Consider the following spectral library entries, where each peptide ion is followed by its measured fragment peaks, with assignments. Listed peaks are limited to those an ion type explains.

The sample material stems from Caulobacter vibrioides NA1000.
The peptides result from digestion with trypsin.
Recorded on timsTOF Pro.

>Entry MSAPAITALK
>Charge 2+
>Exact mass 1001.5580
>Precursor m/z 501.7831
| m/z | INTENSITY | assignment |
| --- | --- | --- |
| 272.104 | 16 | b3-H2O |
| 290.114 | 3 | b3 |
| 331.229 | 4 | y3 |
| 432.280 | 12 | y4 |
| 545.362 | 20 | y5 |
| 567.346 | 5 | int. PAITAL |
| 616.401 | 16 | y6 |
| 695.441 | 3 | y7-H2O |
| 713.453 | 100 | y7 |
| 784.492 | 33 | y8 |
| 853.514 | 3 | y9-H2O |
| 854.525 | 3 | y9-H2O iso1 |
| 871.523 | 37 | y9 |
$$$$
Est. probability: 99%

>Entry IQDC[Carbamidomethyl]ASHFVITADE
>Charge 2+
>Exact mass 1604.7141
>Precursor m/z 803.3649
| m/z | INTENSITY | assignment |
| --- | --- | --- |
| 242.146 | 8 | b2 |
| 263.087 | 21 | y2 |
| 288.116 | 8 | int. TAD |
| 316.108 | 6 | y3-H2O |
| 334.123 | 37 | y3 |
| 357.172 | 35 | b3 |
| 435.169 | 66 | y4 |
| 529.739 | 30 | b9^2 |
| 548.257 | 27 | y5 |
| 586.283 | 6 | b10^2 |
| 627.796 | 16 | b11-H2O^2 |
| 628.299 | 28 | b11-NH3^2 |
| 636.803 | 30 | b11^2 |
| 663.315 | 18 | b12-H2O^2 |
| 672.320 | 14 | b12^2 |
| 812.339 | 7 | b7 |
| 959.401 | 44 | b8 |
| 1018.482 | 10 | y9 |
| 1058.472 | 87 | b9 |
| 1171.551 | 100 | b10 |
| 1255.599 | 64 | b11-NH3 |
| 1272.618 | 32 | b11 |
| 1325.621 | 27 | b12-H2O |
| 1343.647 | 8 | b12 |
| 1364.575 | 31 | y12 |
| 1458.658 | 88 | b13 |
| 1605.716 | 56 | precursor |
$$$$
Est. probability: 99%

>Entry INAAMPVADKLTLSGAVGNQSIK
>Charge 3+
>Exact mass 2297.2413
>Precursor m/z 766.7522
| m/z | INTENSITY | assignment |
| --- | --- | --- |
| 299.173 | 12 | b3 |
| 370.209 | 22 | b4 |
| 399.205 | 16 | int. AMPV |
| 475.279 | 7 | y4 |
| 501.243 | 12 | b5 |
| 511.290 | 11 | int. PVADK |
| 598.295 | 11 | b6 |
| 646.347 | 32 | y6 |
| 669.868 | 13 | b13^2 |
| 745.419 | 27 | y7 |
| 761.086 | 16 | precursor-NH3^3 |
| 816.459 | 10 | y8 |
| 826.958 | 6 | b17^2 |
| 873.482 | 10 | y9 |
| 874.493 | 10 | y9 iso1 |
| 891.007 | 9 | y18-NH3^2 |
| 899.504 | 57 | y18^2 |
| 900.007 | 100 | y18^2 iso1 |
| 965.026 | 35 | y19^2 |
| 2071.133 | 62 | y21 |
$$$$
Est. probability: 99%

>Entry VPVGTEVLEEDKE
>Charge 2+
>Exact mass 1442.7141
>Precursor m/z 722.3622
| m/z | INTENSITY | assignment |
| --- | --- | --- |
| 373.163 | 2 | y6-NH3^2 |
| 391.177 | 3 | y3 |
| 520.220 | 6 | y4 |
| 565.290 | 1 | b6-H2O |
| 583.307 | 4 | b6 |
| 649.260 | 3 | y5 |
| 663.825 | 4 | y12-H2O^2 |
| 672.830 | 19 | y12^2 |
| 682.375 | 4 | b7 |
| 762.358 | 1 | y6 |
| 795.450 | 2 | b8 |
| 1148.531 | 10 | y10 |
| 1168.572 | 2 | b11 |
| 1229.587 | 4 | y11-H2O |
| 1247.593 | 2 | y11 |
| 1443.717 | 100 | precursor |
$$$$
Est. probability: 99%